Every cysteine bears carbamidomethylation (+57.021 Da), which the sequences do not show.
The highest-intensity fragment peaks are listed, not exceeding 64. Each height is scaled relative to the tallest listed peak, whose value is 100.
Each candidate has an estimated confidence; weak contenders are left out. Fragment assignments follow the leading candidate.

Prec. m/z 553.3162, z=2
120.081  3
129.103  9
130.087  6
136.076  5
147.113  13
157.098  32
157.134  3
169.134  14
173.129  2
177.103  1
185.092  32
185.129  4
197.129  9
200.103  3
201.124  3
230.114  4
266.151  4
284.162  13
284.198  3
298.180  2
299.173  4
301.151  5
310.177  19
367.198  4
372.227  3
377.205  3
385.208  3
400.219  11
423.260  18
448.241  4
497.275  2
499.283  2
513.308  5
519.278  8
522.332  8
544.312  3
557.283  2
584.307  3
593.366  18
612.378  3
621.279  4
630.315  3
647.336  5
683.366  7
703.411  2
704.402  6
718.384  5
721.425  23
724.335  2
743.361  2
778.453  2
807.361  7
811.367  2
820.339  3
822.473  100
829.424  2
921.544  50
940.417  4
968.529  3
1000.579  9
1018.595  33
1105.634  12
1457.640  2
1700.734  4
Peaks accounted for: 822.473 y7 | 921.544 y8 | 1018.595 y9 | 157.098 a2 | 185.092 b2 | 721.425 y6 | 310.177 y2 | 593.366 y5 | 423.260 y3 | 169.134 internal PV-28 | 284.162 b3 | 147.113 y1 | 1105.634 prec | 400.219 internal VTQA | 129.103 y1-18 | 1000.579 y9-18 | 197.129 internal PV | 522.332 y4 | 130.087 y1-17 | 704.402 y6-17 | 136.076 Y immonium | 301.151 internal TQA | 266.151 b3-18 | 299.173 internal QAV | 367.198 b4-18 | 230.114 internal TQ | 584.307 b6 | 385.208 b4 | 201.124 internal VT | 544.312 prec-18^2 | 284.198 internal AVL | 200.103 internal QA | 497.275 internal PVTQA | 778.453 b8-18 | 173.129 internal VT-28
Possible sequences: {"SPVTQAVLYK": "99%"}
Mods: none; Formula: C51H84N12O15; From protein: Uridine 5'-monophosphate synthase (LOC113492106, A0A7E5VAA5); Residues: 448-457; Observed mass: 1104.618 Da; Order not fixed by the main ion series: none

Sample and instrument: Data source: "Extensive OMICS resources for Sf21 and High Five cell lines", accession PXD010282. Species in the dataset: Spodoptera frugiperda and Trichoplusia ni. Conditions of this sample: strain: High Five; material: cells; extract: tryptic peptides, high pH reversed-phase prefractionated; method: MaxQuant Andromeda peak list, HCD FTMS. enzyme=trypsin. Multiply charged fragments may be listed at their singly charged m/z, since the data were charge-deconvoluted.